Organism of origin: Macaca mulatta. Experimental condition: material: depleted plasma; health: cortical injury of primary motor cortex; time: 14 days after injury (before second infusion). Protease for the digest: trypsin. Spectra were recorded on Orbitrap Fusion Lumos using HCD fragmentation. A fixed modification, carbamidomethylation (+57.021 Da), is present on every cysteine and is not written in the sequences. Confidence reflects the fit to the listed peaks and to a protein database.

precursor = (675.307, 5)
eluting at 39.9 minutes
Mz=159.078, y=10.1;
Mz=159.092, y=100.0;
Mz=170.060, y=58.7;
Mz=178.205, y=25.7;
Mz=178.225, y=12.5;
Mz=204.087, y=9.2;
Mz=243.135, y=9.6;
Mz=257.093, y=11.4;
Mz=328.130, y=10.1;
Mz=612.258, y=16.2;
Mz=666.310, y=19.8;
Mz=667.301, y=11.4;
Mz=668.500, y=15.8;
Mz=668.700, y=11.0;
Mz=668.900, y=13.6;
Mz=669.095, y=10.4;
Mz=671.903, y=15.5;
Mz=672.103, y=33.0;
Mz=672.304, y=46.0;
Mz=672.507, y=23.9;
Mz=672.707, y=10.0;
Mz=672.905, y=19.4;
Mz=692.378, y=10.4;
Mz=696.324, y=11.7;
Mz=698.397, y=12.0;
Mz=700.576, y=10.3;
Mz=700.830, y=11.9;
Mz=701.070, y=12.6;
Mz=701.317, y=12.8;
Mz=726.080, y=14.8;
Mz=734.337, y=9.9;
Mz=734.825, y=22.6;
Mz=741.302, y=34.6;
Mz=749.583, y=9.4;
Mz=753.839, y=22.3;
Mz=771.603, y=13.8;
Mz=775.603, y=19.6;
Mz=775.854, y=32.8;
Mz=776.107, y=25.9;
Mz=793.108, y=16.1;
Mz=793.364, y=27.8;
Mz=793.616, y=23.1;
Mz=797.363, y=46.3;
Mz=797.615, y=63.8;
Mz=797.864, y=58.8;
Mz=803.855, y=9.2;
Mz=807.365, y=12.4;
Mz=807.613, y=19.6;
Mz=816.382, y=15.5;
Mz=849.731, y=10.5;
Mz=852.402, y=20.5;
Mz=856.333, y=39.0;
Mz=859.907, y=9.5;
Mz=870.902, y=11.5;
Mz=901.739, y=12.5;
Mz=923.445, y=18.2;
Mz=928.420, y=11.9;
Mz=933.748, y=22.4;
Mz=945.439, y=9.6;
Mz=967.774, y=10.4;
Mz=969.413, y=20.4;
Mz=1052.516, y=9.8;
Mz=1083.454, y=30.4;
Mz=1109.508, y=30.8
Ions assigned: 159.092 imm W, 612.258 y4, 671.903 parent-NH3^5+, 672.103 parent-NH3^5+ isotope, 672.304 parent-NH3^5+ 2nd isotope, 672.507 parent-NH3^5+ 3rd isotope, 700.830 b12-NH3^2+, 734.825 y11^2+, 741.302 y5, 856.333 y6, 870.902 b15-NH3^2+, 933.748 y22^3+, 969.413 y7, 1083.454 y8
Top candidate: WSAQTPHTHNRTPENFPCKNLDENYCR, 0.90
Formula: C143H210N46O46S2 | Monoisotopic mass: 3371.4949 Da | Explained intensity: 32% | Backbone bonds with an ion: 7 of 26 | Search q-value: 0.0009 | Order not fixed by the main ion series: W1-T5, P6-F16, P17-K19, N24-R27